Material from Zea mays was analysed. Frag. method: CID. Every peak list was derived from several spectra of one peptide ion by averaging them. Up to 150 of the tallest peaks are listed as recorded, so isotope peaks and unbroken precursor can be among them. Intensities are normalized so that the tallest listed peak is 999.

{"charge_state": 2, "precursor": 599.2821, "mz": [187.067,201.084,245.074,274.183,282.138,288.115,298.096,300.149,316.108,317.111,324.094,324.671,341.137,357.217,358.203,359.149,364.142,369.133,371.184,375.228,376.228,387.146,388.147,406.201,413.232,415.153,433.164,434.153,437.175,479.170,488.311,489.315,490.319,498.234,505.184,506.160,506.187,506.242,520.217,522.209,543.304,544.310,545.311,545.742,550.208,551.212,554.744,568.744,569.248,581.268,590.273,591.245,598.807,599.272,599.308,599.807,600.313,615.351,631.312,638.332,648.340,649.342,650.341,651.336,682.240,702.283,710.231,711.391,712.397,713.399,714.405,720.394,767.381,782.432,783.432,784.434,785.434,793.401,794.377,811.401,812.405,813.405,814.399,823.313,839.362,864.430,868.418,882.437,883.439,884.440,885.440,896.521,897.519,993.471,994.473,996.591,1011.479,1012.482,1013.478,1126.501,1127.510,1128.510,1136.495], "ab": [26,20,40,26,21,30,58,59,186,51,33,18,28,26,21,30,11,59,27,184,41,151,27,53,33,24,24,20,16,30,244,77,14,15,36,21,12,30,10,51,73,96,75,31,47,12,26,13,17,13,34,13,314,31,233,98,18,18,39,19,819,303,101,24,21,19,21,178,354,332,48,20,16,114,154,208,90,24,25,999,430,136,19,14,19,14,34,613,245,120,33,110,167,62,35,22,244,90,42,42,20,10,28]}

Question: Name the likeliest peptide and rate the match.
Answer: ADEAYC(cam)LTVR (confident)

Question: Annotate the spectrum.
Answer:
b2+	187.07
EA internal	201.08
DE internal	245.07
y2+	274.18
a3+	288.12
b3-H2O+	298.10
b3+	316.11
b3+ 13C	317.11
YC(cam) internal	324.09
y5++	324.67
y3-H2O+	357.22
y3-NH3+	358.20
a4+	359.15
EAY internal	364.14
b4-H2O+	369.13
y3+	375.23
y3+ 13C	376.23
b4+	387.15
b4+ 13C	388.15
y6++	406.20
YC(cam)L internal	437.18
DEAY internal	479.17
y4+	488.31
y4+ 13C	489.32
y4+ 13C2	490.32
y8++	506.24
a5+	522.21
b5+	550.21
b5+ 13C	551.21
y9-H2O++	554.74
prec-H2O++	590.27
prec++	599.27
y5-NH3+	631.31
y5+	648.34
y5+ 13C	649.34
y5+ 13C2	650.34
y5+ 13C3	651.34
a6+	682.24
b6+	710.23
y6-H2O+	793.40
y6-NH3+	794.38
y6+	811.40
y6+ 13C	812.41
y6+ 13C2	813.41
y6+ 13C3	814.40
b7+	823.31
y7-H2O+	864.43
y7+	882.44
y7+ 13C	883.44
y7+ 13C2	884.44
y7+ 13C3	885.44
y8-H2O+	993.47
y8-H2O+ 13C	994.47
y8+	1011.48
y8+ 13C	1012.48
y8+ 13C2	1013.48
y9+	1126.50
y9+ 13C	1127.51
y9+ 13C2	1128.51

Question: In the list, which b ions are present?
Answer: b2, b3, b4, b5, b6 and b7.

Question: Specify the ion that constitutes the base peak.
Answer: Ion y6+ is the peak at m/z 811.401: the last 6 residues (YCLTVR), charge 1+.